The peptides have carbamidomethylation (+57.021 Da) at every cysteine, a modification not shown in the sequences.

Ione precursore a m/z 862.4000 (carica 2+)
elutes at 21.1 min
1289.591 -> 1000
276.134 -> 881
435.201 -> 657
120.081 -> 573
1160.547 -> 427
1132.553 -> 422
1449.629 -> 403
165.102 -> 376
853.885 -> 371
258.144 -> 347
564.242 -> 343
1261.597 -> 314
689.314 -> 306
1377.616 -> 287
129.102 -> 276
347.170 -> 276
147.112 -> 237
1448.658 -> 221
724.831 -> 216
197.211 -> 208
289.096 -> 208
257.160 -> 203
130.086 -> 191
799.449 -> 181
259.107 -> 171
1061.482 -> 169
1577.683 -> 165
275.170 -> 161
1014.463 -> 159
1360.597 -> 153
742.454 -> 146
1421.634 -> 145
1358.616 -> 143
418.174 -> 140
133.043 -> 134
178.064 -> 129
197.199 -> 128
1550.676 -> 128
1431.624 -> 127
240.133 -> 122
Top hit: FQAPARETCVECQK - almost certain
Modified residues: only the fixed ones; Calculated mass: 1722.7818 Da; Source protein: LIM domain and actin-binding protein 1 (LIMA1, Q9UHB6); Position in protein: 382-395; Species: Homo sapiens; Observed mass: 1722.785 Da; Residues whose order the peaks leave open: F1-Q2, P4-C9
Fragment ions:
immonium F	120.081
y1-18	129.102
y1-17	130.086
immonium C(cam)	133.043
y1	147.112
internal APA	240.133
y2-18	257.160
y2-17	258.144
b2-17	259.107
y2	275.170
b2	276.134
internal CQ	289.096
b3	347.170
y3-17	418.174
y3	435.201
y4	564.242
y11(2+)	689.314
y12(2+)	724.831
parent-17(2+)	853.885
b9	1061.482
a10	1132.553
b10	1160.547
a11	1261.597
b11	1289.591
y11-17	1360.597
y11	1377.616
a12	1421.634
y12	1448.658
b12	1449.629
b13	1577.683

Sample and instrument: The sample was prepared from Homo sapiens. Recorded for this sample: strain: HEK293; material: cells; extract: total proteome; method: SILAC labelling; fraction: 02. Protein cleavage by trypsin. The peptide ions were fragmented by HCD.